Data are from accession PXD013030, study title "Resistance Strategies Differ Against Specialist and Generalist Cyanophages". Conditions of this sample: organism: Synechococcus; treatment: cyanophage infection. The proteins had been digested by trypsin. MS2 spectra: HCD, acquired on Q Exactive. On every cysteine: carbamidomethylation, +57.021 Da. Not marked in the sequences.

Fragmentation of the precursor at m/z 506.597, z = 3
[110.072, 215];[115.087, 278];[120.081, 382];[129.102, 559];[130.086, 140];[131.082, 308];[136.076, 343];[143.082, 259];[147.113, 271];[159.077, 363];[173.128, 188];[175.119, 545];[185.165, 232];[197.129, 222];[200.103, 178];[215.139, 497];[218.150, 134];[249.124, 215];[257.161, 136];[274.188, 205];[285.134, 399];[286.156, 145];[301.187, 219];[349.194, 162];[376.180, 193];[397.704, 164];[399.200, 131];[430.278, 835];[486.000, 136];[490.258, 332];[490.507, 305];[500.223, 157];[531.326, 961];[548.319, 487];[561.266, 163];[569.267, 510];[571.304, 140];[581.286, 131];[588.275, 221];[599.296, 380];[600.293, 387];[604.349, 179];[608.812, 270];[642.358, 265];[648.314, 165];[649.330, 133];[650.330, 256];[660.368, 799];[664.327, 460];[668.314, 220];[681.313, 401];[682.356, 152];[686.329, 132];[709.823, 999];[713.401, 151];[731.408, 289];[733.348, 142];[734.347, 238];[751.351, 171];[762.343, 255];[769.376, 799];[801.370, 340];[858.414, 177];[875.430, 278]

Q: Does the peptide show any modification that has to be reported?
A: Nope.

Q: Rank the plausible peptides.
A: FHTGGVSTAETGVVR (99%)

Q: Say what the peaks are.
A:
110.072 → Imm-H
120.081 → Imm-F
175.119 → y1
257.161 → y2-NH3
274.188 → y2
285.134 → b2
430.278 → y4
500.223 → b5
531.326 → y5
571.304 → a6
581.286 → b6-H2O
599.296 → b6
608.812 → y13-NH3 2+
642.358 → y6-H2O
660.368 → y6
668.314 → b7-H2O
686.329 → b7
713.401 → y7-H2O
731.408 → y7
858.414 → b9

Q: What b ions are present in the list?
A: b2, b5, b6, b7 and b9.

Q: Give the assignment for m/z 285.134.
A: The annotation at m/z 285.134 is b2, which stands for the first 2 residues (FH), charge 1+.

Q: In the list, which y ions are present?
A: y1, y2, y4, y5, y6 and y7.